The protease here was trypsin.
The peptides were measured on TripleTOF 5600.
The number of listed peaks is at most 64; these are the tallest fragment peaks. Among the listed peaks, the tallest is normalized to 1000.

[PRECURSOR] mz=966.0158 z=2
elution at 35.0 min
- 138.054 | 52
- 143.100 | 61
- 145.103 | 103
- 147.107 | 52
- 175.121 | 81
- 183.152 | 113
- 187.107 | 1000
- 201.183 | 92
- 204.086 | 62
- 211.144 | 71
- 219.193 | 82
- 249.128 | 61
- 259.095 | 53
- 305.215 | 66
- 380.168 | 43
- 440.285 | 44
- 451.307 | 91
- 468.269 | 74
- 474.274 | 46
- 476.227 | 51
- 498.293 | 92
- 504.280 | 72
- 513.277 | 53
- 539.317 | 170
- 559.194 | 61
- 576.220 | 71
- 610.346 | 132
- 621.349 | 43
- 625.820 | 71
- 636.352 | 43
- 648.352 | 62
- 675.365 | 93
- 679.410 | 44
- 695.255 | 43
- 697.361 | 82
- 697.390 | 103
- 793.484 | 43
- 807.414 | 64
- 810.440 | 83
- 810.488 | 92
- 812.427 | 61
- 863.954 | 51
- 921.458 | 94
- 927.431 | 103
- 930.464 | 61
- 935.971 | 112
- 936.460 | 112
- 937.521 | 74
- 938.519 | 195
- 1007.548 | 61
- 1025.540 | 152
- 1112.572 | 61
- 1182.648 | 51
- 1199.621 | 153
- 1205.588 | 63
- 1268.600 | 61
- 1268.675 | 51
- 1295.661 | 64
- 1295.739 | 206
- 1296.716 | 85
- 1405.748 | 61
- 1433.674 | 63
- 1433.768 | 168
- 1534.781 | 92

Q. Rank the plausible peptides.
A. [+304.2054]-YAASLQSSSSFTPIPA
Probability: 99%

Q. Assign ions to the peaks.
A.
y2 187.107
tag ion 305.215
a1 440.285
b1 468.269
y5 498.293
b2 539.317
b3 610.346
b4 697.390
b6 938.519
b7-H2O 1007.548
b7 1025.540
b8 1112.572
b9 1199.621
b12 1534.781

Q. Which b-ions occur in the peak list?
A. b1, b2, b3, b4, b6, b7, b8, b9 and b12.